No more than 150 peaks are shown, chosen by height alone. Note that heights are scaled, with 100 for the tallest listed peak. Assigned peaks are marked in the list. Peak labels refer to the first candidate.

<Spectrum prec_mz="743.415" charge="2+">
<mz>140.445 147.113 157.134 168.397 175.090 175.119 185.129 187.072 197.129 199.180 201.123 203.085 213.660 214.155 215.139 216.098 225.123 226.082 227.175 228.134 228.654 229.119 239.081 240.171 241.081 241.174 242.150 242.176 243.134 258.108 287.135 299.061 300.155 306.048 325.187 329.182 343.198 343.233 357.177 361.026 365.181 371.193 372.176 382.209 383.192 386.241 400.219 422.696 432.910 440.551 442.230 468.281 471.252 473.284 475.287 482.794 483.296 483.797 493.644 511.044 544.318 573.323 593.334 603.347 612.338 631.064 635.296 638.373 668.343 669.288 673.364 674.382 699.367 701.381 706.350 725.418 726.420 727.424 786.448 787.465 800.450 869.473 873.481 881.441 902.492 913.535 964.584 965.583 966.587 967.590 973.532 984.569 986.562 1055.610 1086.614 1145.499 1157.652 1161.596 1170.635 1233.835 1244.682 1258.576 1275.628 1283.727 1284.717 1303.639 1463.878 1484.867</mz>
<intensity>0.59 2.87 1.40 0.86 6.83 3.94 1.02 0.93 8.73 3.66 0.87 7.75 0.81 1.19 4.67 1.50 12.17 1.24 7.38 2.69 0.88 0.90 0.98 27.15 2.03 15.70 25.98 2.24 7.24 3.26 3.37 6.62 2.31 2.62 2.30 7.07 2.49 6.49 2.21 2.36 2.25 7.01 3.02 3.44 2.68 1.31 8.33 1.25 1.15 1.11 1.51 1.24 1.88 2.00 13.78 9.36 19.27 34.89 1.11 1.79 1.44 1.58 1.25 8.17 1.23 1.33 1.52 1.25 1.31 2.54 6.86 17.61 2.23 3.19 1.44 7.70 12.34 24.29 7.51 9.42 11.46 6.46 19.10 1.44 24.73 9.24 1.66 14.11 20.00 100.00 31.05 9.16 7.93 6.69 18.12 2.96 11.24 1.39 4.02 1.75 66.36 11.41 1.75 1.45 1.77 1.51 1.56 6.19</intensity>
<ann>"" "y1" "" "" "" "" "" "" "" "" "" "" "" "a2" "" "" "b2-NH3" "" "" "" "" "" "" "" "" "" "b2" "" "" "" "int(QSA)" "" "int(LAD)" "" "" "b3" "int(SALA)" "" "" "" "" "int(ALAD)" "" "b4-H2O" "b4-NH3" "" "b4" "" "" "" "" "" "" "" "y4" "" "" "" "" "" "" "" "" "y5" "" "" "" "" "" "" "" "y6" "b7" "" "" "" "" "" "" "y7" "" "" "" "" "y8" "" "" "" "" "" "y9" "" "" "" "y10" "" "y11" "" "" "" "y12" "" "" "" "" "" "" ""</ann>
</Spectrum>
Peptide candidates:
1. IQSALADIAQSQLK (prob. 0.99)
PTMs: none; Molecular formula: C64H112N18O22; Matched intensity: 34%; Protein match: Mediator of RNA polymerase II transcription subunit 21 (Med21, Q9CQ39); Protein positions: 118-131; Taxon: Mus musculus; Measured neutral mass: 1484.815 Da; Residues whose order the peaks leave open: I1-Q2, S11-L13

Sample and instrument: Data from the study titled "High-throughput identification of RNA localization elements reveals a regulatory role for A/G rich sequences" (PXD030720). This sample is of Mus musculus origin. Recorded for this sample: material: RNA pull-down eluate from differentiated neuronal cell lysate; extract: desthiobiotinylated RNA affinity purification. Protein cleavage by trypsin. Source instrument: Q Exactive HF. Fragments with a clear isotope pattern were recalculated as singly charged ions.